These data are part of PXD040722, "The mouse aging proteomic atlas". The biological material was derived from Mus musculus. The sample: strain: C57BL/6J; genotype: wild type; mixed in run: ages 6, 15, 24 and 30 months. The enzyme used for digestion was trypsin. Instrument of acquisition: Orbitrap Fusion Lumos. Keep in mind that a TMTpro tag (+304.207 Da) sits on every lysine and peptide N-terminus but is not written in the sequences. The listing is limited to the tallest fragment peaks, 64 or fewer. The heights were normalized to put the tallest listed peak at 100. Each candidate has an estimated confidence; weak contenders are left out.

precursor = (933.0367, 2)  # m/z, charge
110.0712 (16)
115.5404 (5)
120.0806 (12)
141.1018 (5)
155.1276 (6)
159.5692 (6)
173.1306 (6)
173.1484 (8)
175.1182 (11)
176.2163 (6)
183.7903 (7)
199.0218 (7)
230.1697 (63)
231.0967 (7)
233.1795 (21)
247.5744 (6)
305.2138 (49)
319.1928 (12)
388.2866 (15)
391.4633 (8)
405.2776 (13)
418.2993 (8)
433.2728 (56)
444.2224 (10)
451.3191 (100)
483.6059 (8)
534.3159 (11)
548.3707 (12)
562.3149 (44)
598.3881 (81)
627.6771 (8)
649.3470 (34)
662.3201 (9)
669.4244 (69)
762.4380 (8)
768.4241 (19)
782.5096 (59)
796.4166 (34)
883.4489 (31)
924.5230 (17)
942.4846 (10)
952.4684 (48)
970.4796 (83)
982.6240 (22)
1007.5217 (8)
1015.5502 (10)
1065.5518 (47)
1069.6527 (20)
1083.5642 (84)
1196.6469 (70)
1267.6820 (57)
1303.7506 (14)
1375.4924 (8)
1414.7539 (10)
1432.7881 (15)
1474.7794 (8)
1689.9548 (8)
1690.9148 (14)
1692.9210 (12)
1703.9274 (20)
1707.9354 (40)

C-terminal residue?
Lysine, written K.

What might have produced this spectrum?
QESFSSILAFK (0.99)

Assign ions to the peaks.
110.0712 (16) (unknown)
115.5404 (5) (unknown)
120.0806 (12) (immonium F)
141.1018 (5) (unknown)
155.1276 (6) (unknown)
159.5692 (6) (unknown)
173.1306 (6) (unknown)
173.1484 (8) (unknown)
175.1182 (11) (unknown)
176.2163 (6) (unknown)
183.7903 (7) (unknown)
199.0218 (7) (unknown)
230.1697 (63) (unknown)
231.0967 (7) (unknown)
233.1795 (21) (unknown)
247.5744 (6) (unknown)
305.2138 (49) (cleaved tag)
319.1928 (12) (unknown)
388.2866 (15) (unknown)
391.4633 (8) (unknown)
405.2776 (13) (a1)
418.2993 (8) (unknown)
433.2728 (56) (b1)
444.2224 (10) (unknown)
451.3191 (100) (y1)
483.6059 (8) (unknown)
534.3159 (11) (a2)
548.3707 (12) (unknown)
562.3149 (44) (b2)
598.3881 (81) (y2)
627.6771 (8) (unknown)
649.3470 (34) (b3)
662.3201 (9) (unknown)
669.4244 (69) (y3)
762.4380 (8) (unknown)
768.4241 (19) (a4)
782.5096 (59) (y4)
796.4166 (34) (b4)
883.4489 (31) (b5)
924.5230 (17) (precursor-NH3(2+))
942.4846 (10) (a6)
952.4684 (48) (b6-H2O)
970.4796 (83) (b6)
982.6240 (22) (y6)
1007.5217 (8) (unknown)
1015.5502 (10) (unknown)
1065.5518 (47) (b7-H2O)
1069.6527 (20) (y7)
1083.5642 (84) (b7)
1196.6469 (70) (b8)
1267.6820 (57) (b9)
1303.7506 (14) (y9)
1375.4924 (8) (unknown)
1414.7539 (10) (b10)
1432.7881 (15) (y10)
1474.7794 (8) (unknown)
1689.9548 (8) (unknown)
1690.9148 (14) (unknown)
1692.9210 (12) (unknown)
1703.9274 (20) (unknown)
1707.9354 (40) (unknown)